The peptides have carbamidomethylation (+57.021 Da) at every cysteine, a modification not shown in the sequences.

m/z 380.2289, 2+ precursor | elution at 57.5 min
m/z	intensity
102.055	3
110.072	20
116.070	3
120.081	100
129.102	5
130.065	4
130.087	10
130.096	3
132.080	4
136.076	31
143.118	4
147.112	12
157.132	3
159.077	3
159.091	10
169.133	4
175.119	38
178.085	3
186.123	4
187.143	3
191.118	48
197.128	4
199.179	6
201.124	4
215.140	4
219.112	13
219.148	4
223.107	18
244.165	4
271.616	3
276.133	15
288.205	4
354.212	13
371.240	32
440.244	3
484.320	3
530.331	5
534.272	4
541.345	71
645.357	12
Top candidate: AFGIPVR [0.55]
Observed mass: 758.443 Da
Peak annotations:
102.055	3	?
110.072	20	?
116.070	3	?
120.081	100	imm(F)
129.102	5	?
130.065	4	?
130.087	10	?
130.096	3	?
132.080	4	?
136.076	31	?
143.118	4	?
147.112	12	?
157.132	3	?
159.077	3	?
159.091	10	?
169.133	4	internal PV-CO
175.119	38	y1
178.085	3	?
186.123	4	?
187.143	3	?
191.118	48	a2
197.128	4	internal PV
199.179	6	?
201.124	4	?
215.140	4	?
219.112	13	b2
219.148	4	?
223.107	18	?
244.165	4	?
271.616	3	?
276.133	15	b3
288.205	4	?
354.212	13	y3-NH3
371.240	32	y3
440.244	3	?
484.320	3	y4
530.331	5	?
534.272	4	?
541.345	71	y5
645.357	12	?

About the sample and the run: organism=Homo sapiens. Label-free proteomic comparison of the two craniopharyngioma subtypes, adamantinomatous (ACP) and papillary (PCP), using frozen tumor tissue. Six ACP and six PCP tumors were each analysed by single-run LC-MS/MS to find subtype-associated protein changes. Frozen tumor tissue digested with trypsin; label-free nanoLC-MS/MS on Ultimate 3000 RSLC with EASY-Spray C18 50 cm column coupled to Q Exactive Plus, data-dependent top-15 HCD acquisition. The sample: material: tumor tissue; clinical group: papillary craniopharyngioma. Peptides were generated by digestion with trypsin. MS2 spectra: HCD, acquired on Q Exactive Plus.